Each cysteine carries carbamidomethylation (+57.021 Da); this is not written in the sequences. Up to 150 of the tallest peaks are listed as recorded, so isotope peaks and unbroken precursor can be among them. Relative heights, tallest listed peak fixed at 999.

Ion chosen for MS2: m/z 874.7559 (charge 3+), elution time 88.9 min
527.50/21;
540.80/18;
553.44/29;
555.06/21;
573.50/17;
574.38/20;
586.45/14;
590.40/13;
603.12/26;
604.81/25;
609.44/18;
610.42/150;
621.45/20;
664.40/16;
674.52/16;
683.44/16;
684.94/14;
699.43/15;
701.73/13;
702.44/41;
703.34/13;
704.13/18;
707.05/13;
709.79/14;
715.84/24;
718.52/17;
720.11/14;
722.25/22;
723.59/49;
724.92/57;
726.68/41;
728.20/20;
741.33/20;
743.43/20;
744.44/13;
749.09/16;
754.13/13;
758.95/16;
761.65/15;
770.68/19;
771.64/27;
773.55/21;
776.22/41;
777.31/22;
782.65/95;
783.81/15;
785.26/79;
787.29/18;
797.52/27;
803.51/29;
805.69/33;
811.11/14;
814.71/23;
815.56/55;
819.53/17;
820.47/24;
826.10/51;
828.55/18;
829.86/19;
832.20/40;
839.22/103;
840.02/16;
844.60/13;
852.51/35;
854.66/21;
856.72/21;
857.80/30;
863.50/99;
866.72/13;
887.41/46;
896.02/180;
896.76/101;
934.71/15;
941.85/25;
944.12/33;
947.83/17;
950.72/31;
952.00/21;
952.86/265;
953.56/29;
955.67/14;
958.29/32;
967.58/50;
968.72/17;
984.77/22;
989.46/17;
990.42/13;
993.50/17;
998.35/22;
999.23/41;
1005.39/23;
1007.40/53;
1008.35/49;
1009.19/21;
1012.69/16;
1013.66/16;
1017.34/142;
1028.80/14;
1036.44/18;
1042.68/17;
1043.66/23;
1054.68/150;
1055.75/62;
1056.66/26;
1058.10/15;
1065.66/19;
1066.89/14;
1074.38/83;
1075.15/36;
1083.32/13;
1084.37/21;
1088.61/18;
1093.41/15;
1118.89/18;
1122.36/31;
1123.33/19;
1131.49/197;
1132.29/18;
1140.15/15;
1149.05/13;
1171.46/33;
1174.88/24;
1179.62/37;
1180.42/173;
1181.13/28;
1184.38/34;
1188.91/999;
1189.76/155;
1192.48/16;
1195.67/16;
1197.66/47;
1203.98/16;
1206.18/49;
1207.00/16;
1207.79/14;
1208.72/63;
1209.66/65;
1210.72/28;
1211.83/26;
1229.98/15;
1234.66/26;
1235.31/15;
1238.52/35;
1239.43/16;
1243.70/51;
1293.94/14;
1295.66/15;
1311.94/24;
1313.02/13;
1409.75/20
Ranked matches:
1. FVDNNEINIDHTGVSDELGGQGVGK(+8.01) (near certain)
PTMs: a heavy SILAC label on K25; Calculated mass: 2621.2449 Da; Error: +0.4 ppm; Explained intensity: 42%; Backbone bonds with an ion: 14 of 24; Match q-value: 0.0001; From protein: Acetyltransferase, GNAT family protein (NWMN_2419, A0A0H3KAG0); Protein positions: 33-57; Taxon: Staphylococcus aureus; Residues whose order the peaks leave open: F1-V2, D10-V14, G20-K25
Ion assignments: y23++ = 1188.91; y19++ = 952.86; y22++ = 1131.49; y18++ = 896.02; y7 = 610.42; y11 = 1054.68; y20++ = 1017.34; y17++ = 839.22; y16++ = 782.65; y21++ = 1074.38; y11 isotope = 1055.75; y10 = 967.58; y8 = 723.59; y9 = 852.51; y6 = 553.44; y10 isotope = 968.72

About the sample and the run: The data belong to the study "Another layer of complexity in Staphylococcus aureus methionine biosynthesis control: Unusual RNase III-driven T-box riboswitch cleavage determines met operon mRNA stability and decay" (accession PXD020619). The sample derives from Staphylococcus aureus subsp. aureus str. Newman. The peptides result from digestion with trypsin. Ion dissociation was performed by CID. The fragment scans are low resolution (about ±0.5 m/z).